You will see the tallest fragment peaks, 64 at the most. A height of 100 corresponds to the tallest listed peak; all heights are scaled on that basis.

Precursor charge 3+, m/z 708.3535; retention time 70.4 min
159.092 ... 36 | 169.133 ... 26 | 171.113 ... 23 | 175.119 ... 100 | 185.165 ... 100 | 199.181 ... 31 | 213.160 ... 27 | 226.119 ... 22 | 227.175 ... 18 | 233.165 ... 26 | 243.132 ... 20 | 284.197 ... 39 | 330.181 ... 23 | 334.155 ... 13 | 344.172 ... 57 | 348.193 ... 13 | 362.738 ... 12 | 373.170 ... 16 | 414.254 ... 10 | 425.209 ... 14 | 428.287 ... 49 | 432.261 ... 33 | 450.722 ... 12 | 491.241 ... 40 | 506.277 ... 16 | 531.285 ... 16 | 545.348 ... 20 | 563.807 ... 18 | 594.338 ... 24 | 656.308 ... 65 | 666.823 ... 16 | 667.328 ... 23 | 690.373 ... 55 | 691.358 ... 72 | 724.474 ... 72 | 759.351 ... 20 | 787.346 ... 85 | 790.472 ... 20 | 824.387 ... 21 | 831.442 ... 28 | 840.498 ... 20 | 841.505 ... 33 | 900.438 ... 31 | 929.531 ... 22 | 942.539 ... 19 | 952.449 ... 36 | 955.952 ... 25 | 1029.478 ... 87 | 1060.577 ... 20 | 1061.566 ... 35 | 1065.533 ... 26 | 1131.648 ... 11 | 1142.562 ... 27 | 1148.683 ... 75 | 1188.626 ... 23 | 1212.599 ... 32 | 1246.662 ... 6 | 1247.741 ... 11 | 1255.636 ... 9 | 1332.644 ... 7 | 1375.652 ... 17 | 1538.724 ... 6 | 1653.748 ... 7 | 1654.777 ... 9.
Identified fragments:
185.165  a2
213.160  b2
373.170  internal SAVD
594.338  y5
691.358  y6-H2O
824.387  y7
952.449  y8
955.952  y16²⁺
1065.533  y9
1212.599  y10
1375.652  y11
1538.724  y12
1653.748  y13
Interpretation: LVSAVDYYFIQDDGSRFK [firm, 98%]
PTMs: none | Formula: C98H143N23O30 | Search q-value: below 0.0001 | Protein match: DNA polymerase epsilon catalytic subunit A (Pole, Q9WVF7) | Protein positions: 78-95 | Precursor neutral mass: 2122.039 Da

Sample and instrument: Material from Mus musculus was analysed. The sample: material: nuclear extract; extract: GFP-trap immunoprecipitate. Protease: trypsin. Fragmentation was carried out by HCD, with Q Exactive HF-X as the instrument.